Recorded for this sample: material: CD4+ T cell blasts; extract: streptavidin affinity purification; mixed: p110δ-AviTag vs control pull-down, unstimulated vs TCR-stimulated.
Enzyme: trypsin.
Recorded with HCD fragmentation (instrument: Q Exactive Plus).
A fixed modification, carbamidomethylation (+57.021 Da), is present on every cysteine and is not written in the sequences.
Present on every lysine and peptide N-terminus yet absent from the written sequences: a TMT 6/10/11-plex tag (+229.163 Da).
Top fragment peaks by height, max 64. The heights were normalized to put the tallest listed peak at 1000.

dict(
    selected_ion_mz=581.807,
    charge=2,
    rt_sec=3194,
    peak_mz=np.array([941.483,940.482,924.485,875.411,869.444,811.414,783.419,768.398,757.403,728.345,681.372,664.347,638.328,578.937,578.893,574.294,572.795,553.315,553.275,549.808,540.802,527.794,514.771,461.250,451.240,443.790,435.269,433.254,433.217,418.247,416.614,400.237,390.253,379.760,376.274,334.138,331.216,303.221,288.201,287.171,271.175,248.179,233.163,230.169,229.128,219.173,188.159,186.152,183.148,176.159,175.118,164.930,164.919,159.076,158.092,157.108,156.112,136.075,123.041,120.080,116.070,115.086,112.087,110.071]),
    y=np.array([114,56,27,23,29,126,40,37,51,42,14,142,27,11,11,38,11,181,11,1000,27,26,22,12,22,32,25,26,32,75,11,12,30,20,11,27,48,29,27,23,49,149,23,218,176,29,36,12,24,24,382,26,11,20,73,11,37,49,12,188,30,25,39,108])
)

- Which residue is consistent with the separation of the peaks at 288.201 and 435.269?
  The separation is 147.068, consistent with phenylalanine (F) at residue mass 147.068.

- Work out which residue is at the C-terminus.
  Arginine, written R.

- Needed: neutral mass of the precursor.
  Mass (neutral) 1161.599 Da, computed as (m/z − 1.00728) × 2.

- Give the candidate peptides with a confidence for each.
  TSYM[Oxidation]FLR - very strong

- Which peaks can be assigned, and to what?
  parent-CH4SO++ = 549.808 | y(1) = 175.118 | cleaved tag = 230.169 | immonium F = 120.080 | a(3) = 553.315 | b(4)-CH4SO = 664.347 | b(5)-CH4SO = 811.414 | b(2) = 418.247 | y(1)-NH3 = 158.092 | immonium Y = 136.075 | y(2)-NH3 = 271.175 | b(1) = 331.216 | b(4) = 728.345 | immonium R-NH3 = 112.087 | y(6)-CH4SO = 768.398 | a(2) = 390.253 | a(1) = 303.221 | y(2) = 288.201 | y(3) = 435.269 | b(5) = 875.411 | y(5)-CH4SO = 681.372 | b(2)-H2O = 400.237 | y(1)-H2O = 157.108

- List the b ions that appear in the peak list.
  b1, b2, b4 and b5.

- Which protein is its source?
  [Pyruvate dehydrogenase (acetyl-transferring)] kinase isozyme 3, mitochondrial (Pdk3, Q922H2), residues 44 to 50.